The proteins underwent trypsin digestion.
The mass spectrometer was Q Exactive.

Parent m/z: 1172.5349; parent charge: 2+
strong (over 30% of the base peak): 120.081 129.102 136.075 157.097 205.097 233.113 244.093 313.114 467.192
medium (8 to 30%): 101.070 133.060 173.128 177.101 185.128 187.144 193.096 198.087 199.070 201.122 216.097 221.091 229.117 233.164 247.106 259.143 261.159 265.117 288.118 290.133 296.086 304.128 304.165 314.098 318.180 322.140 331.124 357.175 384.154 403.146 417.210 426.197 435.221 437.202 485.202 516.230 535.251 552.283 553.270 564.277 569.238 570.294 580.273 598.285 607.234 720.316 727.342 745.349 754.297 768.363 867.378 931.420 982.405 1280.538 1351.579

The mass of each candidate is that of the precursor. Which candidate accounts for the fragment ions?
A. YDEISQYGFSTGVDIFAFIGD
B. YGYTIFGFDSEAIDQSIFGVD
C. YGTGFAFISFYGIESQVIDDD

B, sequence YGYTIFGFDSEAIDQSIFGVD. Ion types: b and y; matched: 0 for A, 10 for B and 2 for C.

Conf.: 99%
Labelled peaks:
120.081  F immonium
467.192  b4-H2O
136.075  Y immonium
313.114  internal DQS-H2O
233.113  y2
580.273  b5-H2O
304.128  internal GYT-H2O
485.202  b4
304.165  internal FGV
403.146  internal DSEA
221.091  b2
437.202  y4
322.140  internal GYT
331.124  internal DQS
570.294  a5
288.118  internal SEA
384.154  b3
727.342  b6-H2O
318.180  internal IFG
598.285  b5
101.070  Q immonium
1351.579  b12
1280.538  b11
435.221  internal GYTI
745.349  b6
193.096  a2
290.133  y3
357.175  internal IDQ